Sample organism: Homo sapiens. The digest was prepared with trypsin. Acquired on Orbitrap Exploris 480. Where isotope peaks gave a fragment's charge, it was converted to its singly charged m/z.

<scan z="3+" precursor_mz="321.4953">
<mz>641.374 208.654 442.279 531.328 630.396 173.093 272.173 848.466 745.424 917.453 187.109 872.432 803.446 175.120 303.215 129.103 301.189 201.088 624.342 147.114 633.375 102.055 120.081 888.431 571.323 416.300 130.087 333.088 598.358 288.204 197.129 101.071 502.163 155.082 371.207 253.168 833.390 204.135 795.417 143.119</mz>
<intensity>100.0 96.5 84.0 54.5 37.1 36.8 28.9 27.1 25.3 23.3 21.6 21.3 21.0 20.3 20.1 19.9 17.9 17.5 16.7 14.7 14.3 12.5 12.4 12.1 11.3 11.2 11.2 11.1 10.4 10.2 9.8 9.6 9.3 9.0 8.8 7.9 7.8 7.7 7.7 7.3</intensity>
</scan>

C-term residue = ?
The residue is lysine (K).

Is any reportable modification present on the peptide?
Yes. The peptide carries the following: carbamidomethylation on the N-terminus and carbamidomethylation on C1.

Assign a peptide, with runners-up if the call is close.
[Carbamidomethyl]-C[Carbamidomethyl]DVDIRK
Certainty: fairly confident, 90%
Not ruled out: none close

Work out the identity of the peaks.
y1-H2O = 129.103; y1-NH3 = 130.087; y1 = 147.114; y3++ = 208.654; y2 = 303.215; b2 = 333.088; y3 = 416.300; y4 = 531.328; y5 = 630.396; y6 = 745.424

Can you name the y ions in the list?
y1, y2, y3, y4, y5 and y6.

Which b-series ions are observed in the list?
b2.

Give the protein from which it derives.
Actin, cytoplasmic 2 (ACTG1, P63261), residues 285 to 291; the same sequence is also encoded elsewhere (other genes: 2).